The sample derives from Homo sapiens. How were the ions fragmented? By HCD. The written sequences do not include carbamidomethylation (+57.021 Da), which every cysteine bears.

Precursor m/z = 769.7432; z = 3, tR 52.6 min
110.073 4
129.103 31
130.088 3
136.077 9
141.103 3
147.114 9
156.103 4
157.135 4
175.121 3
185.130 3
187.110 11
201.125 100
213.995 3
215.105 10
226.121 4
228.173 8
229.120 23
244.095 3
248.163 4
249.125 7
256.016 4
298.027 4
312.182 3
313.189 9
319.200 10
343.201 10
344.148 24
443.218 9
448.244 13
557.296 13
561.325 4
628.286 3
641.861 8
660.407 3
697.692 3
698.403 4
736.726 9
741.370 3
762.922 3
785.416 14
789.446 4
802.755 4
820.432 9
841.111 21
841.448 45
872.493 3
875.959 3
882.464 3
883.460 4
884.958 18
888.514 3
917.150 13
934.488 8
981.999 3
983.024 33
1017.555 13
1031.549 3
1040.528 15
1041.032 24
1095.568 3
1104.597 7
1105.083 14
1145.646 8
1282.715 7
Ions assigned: 147.114 -> y1+; 248.163 -> y2+; 319.200 -> y3+; 448.244 -> y4+; 561.325 -> y5+; 660.407 -> y6+; 789.446 -> y7+; 888.514 -> y8+; 1017.555 -> y9+; 1145.646 -> y10+; 1282.715 -> y11+; 641.861 -> y11++; 698.403 -> y12++; 762.922 -> y13++; 820.432 -> y14++; 884.958 -> y15++; 934.488 -> y16++; 983.024 -> y17++; 1040.528 -> y18++; 1104.597 -> y19++; 736.726 -> y19+++; 228.173 -> b2+; 343.201 -> b3+; 129.103 -> y1-H2O+; 130.088 -> y1-NH3+; 875.959 -> y15-H2O++; 1095.568 -> y19-H2O++; 344.148 -> VED internal; 110.073 -> imm. H; 1041.032 -> y18++ 13C
Putative peptide: VKDPVEDELHKEVEVIEATK
Match confidence: near certain
Alternatives: n/a
Molecular formula: C101H167N25O36 | Theoretical neutral mass: 2306.2006 Da | Error: +3.1 ppm | Matched intensity: 45% | Source protein: Tektin-2 (TEKT2, Q9UIF3) | Protein's organism: Homo sapiens